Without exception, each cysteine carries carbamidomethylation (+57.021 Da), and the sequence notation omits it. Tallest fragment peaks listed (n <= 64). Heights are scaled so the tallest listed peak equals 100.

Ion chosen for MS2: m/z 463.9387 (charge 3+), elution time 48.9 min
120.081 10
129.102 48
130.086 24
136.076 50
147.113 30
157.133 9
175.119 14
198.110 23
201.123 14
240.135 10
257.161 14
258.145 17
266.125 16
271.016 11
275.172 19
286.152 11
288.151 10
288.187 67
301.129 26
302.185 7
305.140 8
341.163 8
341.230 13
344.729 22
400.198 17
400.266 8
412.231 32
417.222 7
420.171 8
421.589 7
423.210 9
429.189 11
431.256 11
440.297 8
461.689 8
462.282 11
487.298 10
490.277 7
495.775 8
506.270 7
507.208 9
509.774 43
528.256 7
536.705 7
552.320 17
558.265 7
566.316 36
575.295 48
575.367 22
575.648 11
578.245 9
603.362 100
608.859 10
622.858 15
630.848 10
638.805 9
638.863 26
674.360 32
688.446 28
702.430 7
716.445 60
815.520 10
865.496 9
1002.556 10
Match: IARVYIVYHQK
How sure: very high
Mods: none
Elemental formula: C66H104N18O15
Precursor mass error: +1.0 ppm
Explained intensity: 59%
Cleavages seen: 9 of 10
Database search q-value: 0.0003
Protein: Large ribosomal subunit protein uL29 (LOC113501556, A0A7E5WEG5)
Position in protein: 54-64
Neutral mass: 1388.794 Da
Termini: one end was not made by the enzyme
Residues whose order the peaks leave open: A2-R3
What each peak is: 129.102: y1-H2O, 130.086: y1-NH3, 136.076: immonium Y, 147.113: y1, 157.133: a2, 257.161: y2-H2O, 258.145: y2-NH3, 266.125: internal HQ, 275.172: y2, 288.151: y4 2+, 301.129: internal YH, 302.185: b5 2+, 341.230: b3, 400.198: internal VYH, 412.231: y3, 429.189: internal YHQ, 440.297: b4, 490.277: internal ARVY, 528.256: internal VYHQ, 558.265: y4-NH3, 575.295: y4, 575.367: a5, 603.362: b5, 638.863: y10 2+, 674.360: y5, 688.446: a6, 716.445: b6, 815.520: b7

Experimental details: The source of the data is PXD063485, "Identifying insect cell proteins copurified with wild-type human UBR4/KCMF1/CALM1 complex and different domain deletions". Material from Trichoplusia ni was analysed. The sample: strain: High Five cells; material: purified recombinant human UBR4/KCMF1/CALM1 complex with copurified insect proteins; extract: HisTrap affinity and size-exclusion purification. Protein digestion was performed with trypsin. Peptides were fragmented with HCD and the spectra were recorded on Orbitrap Exploris 480.